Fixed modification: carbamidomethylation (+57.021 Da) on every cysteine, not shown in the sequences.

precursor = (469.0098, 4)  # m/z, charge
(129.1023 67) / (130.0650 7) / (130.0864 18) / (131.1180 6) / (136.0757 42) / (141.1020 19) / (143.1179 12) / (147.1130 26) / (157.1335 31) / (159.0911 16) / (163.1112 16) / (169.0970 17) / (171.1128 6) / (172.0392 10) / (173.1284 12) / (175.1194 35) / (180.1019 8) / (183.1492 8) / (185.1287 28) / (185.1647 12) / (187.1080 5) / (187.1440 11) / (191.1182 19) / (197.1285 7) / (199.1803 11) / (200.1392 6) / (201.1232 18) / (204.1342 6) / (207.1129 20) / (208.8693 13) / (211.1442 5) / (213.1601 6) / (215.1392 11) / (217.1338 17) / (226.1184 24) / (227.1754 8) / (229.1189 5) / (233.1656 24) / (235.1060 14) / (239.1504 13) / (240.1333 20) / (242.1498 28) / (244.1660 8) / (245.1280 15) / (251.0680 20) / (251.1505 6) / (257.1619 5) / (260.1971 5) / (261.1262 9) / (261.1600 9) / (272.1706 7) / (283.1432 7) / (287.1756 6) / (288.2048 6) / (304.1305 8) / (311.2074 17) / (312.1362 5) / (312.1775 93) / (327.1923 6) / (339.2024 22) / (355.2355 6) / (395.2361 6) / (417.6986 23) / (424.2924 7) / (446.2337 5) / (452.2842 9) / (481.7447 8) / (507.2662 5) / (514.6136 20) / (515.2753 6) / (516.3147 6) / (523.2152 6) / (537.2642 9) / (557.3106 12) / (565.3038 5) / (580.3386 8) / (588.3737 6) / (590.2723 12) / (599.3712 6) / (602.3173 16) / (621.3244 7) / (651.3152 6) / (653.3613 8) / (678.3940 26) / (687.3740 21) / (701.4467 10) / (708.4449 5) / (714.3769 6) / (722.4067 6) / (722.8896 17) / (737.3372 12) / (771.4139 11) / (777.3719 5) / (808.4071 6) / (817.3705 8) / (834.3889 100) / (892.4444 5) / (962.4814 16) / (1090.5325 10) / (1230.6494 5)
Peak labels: [(175.1194, "y1 +R"), (312.1775, "y2 +H"), (590.2723, "y4 +YD"), (737.3372, "y5 +F"), (834.3889, "y6 +P"), (417.6986, "y6^2+"), (962.4814, "y7 +K"), (481.7447, "y7^2+"), (1090.5325, "y8 +Q"), (602.3173, "y9^2+ +L"), (687.3740, "y11^2+ +GI"), (722.8896, "y12^2+ +A"), (771.4139, "y13^2+ +P"), (514.6136, "y13^3+"), (185.1287, "b2 +IA"), (557.3106, "b6"), (817.3705, "y6-NH3"), (537.2642, "y8-NH3^2+"), (714.3769, "y12-NH3^2+"), (157.1335, "a2"), (226.1184, "int. PAG"), (242.1498, "int. AGI"), (339.2024, "int. PAGI"), (355.2355, "int. ILQ"), (452.2842, "int. PAGIL"), (523.2152, "int. PFYD"), (136.0757, "Imm-Y")]
Sequence: IAFPAGILQKPFYDHR, probability 0.99
Modified residues: none
Chemical formula: C90H133N23O21
Calculated mass: 1872.0046 Da
Error: +2.9 ppm
Bond coverage: 13 of 15
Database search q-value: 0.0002
Precursor neutral mass: 1872.010 Da
Residues whose order the peaks leave open: I1-A2, Y13-D14

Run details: Sample from Pocillopora acuta. The enzyme used for digestion was trypsin. Instrument used: Q Exactive HF. Fragmentation used: HCD.